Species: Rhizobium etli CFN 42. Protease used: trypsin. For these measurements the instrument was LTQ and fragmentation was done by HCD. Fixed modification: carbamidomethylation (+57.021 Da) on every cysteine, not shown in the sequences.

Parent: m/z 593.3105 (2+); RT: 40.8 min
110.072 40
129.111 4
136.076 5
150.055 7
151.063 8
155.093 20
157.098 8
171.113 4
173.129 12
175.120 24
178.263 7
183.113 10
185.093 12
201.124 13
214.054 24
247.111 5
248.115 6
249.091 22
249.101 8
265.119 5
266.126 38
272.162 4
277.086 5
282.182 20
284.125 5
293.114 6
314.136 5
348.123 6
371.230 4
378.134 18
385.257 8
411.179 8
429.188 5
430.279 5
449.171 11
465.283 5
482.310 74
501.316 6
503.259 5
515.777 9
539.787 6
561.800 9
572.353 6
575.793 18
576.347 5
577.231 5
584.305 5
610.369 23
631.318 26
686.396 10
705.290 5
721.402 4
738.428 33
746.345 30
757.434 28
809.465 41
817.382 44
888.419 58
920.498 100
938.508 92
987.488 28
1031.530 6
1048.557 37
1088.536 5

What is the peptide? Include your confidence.
1. HQYANAAAAIR [0.99]

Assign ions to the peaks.
y1: 175.120
y4: 430.279
y5: 501.316
y6: 572.353
y7: 686.396
y8: 757.434
y9: 920.498
y10: 1048.557
b2: 266.126
b3: 429.188
y10-17: 1031.530
b2-18: 248.115
b2-17: 249.101
b3-18: 411.179
precursor-18^2+: 584.305
H immonium: 110.072
Y immonium: 136.076
Apparently also in the isolation window: TM(ox)EAQQPPIR, 2+, precursor 593.80. Ions: b2 249.091, b3 378.134, y3 385.257, b4 449.171, y4 482.310, b5 577.231, y5 610.369, b6 705.290, y6 738.428, y7 809.465, y8 938.508